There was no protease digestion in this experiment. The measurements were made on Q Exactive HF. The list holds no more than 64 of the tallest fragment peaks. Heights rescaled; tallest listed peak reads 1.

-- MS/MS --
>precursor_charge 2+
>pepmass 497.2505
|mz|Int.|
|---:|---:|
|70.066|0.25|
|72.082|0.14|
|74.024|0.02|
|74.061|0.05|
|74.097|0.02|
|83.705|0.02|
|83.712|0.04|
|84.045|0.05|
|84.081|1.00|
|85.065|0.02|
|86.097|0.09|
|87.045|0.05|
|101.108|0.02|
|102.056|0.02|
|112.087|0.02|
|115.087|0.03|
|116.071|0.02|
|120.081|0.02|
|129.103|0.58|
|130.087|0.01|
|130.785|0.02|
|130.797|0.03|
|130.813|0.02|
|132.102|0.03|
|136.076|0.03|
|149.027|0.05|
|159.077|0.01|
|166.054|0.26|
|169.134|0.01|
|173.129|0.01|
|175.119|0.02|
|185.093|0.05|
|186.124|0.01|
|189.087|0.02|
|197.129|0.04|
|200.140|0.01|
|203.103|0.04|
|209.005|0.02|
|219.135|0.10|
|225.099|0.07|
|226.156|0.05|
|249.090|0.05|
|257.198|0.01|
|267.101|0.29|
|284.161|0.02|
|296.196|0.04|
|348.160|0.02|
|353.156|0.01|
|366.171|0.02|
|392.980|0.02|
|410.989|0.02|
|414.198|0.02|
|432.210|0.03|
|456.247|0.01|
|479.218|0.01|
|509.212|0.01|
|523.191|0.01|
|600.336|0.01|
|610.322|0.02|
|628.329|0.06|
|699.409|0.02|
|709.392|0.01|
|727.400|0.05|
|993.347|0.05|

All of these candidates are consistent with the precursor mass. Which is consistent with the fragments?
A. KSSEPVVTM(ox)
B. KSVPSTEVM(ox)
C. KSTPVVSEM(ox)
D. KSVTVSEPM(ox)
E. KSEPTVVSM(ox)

A, that is, KSSEPVVTM(ox). How many b and y ions does each candidate match? 6 for A, 2 for B, 2 for C, 1 for D and 1 for E.

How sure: 0.99
Explained peaks: imm P = 70.066; imm V = 72.082; imm T = 74.061; imm E-H2O = 84.045; imm K-NH3 = 84.081; a_1 = 101.108; imm E = 102.056; y_1 = 166.054; y_2-CH4SO = 203.103; y_2-H2O = 249.090; y_2 = 267.101; int(PVV) = 296.196; y_3-H2O = 348.160; y_3 = 366.171; b_4-H2O = 414.198; b_4 = 432.210; a_6 = 600.336; b_6-H2O = 610.322; b_6 = 628.329; a_7 = 699.409; b_7-H2O = 709.392; b_7 = 727.400